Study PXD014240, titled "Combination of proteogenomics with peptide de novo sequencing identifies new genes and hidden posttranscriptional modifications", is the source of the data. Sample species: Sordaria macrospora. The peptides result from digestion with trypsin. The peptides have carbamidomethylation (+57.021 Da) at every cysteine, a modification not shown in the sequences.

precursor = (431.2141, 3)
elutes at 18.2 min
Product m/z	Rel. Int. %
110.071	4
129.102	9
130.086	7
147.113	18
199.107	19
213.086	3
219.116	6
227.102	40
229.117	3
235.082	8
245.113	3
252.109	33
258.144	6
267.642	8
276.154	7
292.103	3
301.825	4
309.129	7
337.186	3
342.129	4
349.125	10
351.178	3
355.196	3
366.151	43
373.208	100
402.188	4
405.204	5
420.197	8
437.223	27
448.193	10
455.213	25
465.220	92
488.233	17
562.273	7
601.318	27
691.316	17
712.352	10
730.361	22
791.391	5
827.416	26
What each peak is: 147.113: y1 +K, 276.154: y2 +E, 373.208: y3 +P, 488.233: y4 +D, 601.318: y5 +I, 730.361: y6 +E, 827.416: y7 +P, 252.109: b2 +NH, 309.129: b3 +G, 366.151: b4 +G, 465.220: b5 +V, 562.273: b6 +P, 691.316: b7 +E, 129.102: y1-18, 130.086: y1-17, 258.144: y2-18, 355.196: y3-18, 712.352: y6-18, 405.204: y7-18^2, 235.082: b2-17, 292.103: b3-17, 349.125: b4-17, 448.193: b5-17, 437.223: a5, 199.107: internal PE-28, 213.086: internal DP, 227.102: internal PE, 229.117: internal ID, 342.129: internal DPE, 351.178: internal HGGV, 455.213: internal PEID, 110.071: imm(H)
Shortlist:
1. NHGGVPEIDPEK, probability 99%
PTMs: none
Mass error: +0.0 ppm
Matched intensity: 94%
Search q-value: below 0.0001
Protein match: Sulfite oxidase (SMACR_01132, A0A8S8ZS52)
Taxon: Sordaria macrospora